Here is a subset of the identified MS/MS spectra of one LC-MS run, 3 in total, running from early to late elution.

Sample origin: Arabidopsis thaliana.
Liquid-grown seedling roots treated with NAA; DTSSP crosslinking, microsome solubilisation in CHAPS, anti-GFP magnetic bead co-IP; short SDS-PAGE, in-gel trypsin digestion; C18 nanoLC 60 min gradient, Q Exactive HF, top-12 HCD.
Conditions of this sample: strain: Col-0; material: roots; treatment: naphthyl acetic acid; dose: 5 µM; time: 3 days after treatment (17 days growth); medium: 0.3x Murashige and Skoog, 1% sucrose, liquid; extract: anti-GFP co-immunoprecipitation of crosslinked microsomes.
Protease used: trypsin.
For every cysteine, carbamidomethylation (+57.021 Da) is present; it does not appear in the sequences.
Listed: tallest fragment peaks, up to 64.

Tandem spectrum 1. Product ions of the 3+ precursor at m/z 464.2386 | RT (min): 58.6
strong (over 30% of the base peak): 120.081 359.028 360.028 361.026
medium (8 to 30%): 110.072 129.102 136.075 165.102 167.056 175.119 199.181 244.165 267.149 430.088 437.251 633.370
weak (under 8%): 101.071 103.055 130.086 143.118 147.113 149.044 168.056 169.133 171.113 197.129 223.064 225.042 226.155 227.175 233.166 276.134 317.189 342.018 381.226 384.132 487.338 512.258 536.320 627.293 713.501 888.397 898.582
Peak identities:
- 147.113: y1 +K
- 244.165: y2 +P
- 381.226: y3 +H
- 512.258: y4 +M
- 627.293: y5 +D
- 888.397: y7 +NF
- 227.175: b2 +IL
- 129.102: y1-H2O
- 130.086: y1-NH3
- 226.155: y2-H2O
- 199.181: a2
- 384.132: int. DMH
- 101.071: immonium Q
- 110.072: immonium H
- 120.081: immonium F
Proposed sequence: ILFQNFDMHPK selected as M+1
Confidence: 98%
Matched intensity: 35%
Measured neutral mass: 1389.694 Da (M+1 peak)

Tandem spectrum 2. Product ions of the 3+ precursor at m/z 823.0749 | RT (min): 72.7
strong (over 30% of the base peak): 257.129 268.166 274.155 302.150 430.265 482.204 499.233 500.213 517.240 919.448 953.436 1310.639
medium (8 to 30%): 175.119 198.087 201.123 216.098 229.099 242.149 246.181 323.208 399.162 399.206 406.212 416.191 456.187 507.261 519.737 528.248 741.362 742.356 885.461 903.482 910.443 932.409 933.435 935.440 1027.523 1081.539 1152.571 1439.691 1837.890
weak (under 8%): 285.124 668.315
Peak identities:
- 246.181: y2 +VK
- 406.212: y3 +C
- 507.261: y4 +T
- 741.362: y6 +YA
- 953.436: y8 +PD
- 1081.539: y9 +K
- 1152.571: y10 +A
- 1310.639: y12 +GT
- 1439.691: y13 +E
- 1837.890: y17
- 919.448: y17++
- 302.150: b2 +(+26)-QF
- 416.191: b3 +N
- 517.240: b4 +T
- 935.440: y8-H2O
- 910.443: y17-H2O++
- 285.124: b2-NH3
- 399.162: b3-NH3
- 499.233: b4-H2O
- 500.213: b4-NH3
- 274.155: a2
- 198.087: int. NT-H2O
- 216.098: int. NT
- 268.166: int. IPG
- 399.206: int. PGLM
- 528.248: int. PGLME
Proposed sequence: (+26)-QFNTIPGLMEGTAKPDYATCVK
Confidence: 85%
Matched intensity: 68%
Measured neutral mass: 2466.203 Da

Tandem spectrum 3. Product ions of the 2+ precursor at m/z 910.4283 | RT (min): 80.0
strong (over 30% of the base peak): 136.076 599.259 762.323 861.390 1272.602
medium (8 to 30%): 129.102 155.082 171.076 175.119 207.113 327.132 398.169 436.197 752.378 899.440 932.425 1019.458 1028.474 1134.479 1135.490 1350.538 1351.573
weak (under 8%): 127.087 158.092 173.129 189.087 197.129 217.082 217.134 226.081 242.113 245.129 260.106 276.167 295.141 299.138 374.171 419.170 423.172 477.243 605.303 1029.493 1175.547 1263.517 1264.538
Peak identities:
- 175.119: y1 +R
- 477.243: y4 +SQS
- 605.303: y5 +Q
- 752.378: y6 +F
- 899.440: y7 +F
- 1028.474: y8 +E
- 1175.547: y9 +F
- 1272.602: y10 +P
- 158.092: y1-NH3
- 245.129: y2-NH3
- 207.113: a2
- 374.171: int. PFE
Proposed sequence: SFGPGTPFEFFQSQSR selected as M+1
Confidence: 99%
Matched intensity: 33%
Measured neutral mass: 1818.842 Da (M+1 peak)